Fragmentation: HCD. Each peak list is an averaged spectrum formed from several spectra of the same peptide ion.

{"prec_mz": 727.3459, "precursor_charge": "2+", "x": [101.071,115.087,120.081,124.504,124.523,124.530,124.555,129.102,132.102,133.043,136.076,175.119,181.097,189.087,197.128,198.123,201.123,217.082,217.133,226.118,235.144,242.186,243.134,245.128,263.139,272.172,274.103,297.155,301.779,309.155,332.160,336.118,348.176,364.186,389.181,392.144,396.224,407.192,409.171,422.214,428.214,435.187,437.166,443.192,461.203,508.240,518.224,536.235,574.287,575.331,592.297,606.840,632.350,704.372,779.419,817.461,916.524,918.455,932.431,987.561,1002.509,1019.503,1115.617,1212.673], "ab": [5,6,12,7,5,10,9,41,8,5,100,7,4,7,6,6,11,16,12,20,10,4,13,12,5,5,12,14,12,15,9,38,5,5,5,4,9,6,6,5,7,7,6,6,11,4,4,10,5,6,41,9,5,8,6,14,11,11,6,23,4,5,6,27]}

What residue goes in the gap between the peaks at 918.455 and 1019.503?
Observed 101.048, residue mass 101.048, matched to threonine (T).

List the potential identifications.
GDYVTPTQPFSEL - firm, 99%

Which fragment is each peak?
132.102: y1
348.176: y3
592.297: y5
918.455: y8
1019.503: y9
336.118: b3
435.187: b4
536.235: b5
243.134: y2-H2O
574.287: y5-H2O
518.224: b5-H2O
407.192: a4
508.240: a5
332.160: int. PFS
364.186: int. YVT
428.214: int. TPTQ
461.203: int. PFSE
101.071: Imm-Q
120.081: Imm-F
136.076: Imm-Y

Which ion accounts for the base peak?
The m/z 136.076 peak is Imm-Y, meaning the immonium ion of tyrosine.

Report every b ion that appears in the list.
b3, b4 and b5.

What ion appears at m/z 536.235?
The ion at m/z 536.235 is b5, corresponding to the first 5 residues (GDYVT), charge 1+.

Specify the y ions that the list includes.
y1, y3, y5, y8 and y9.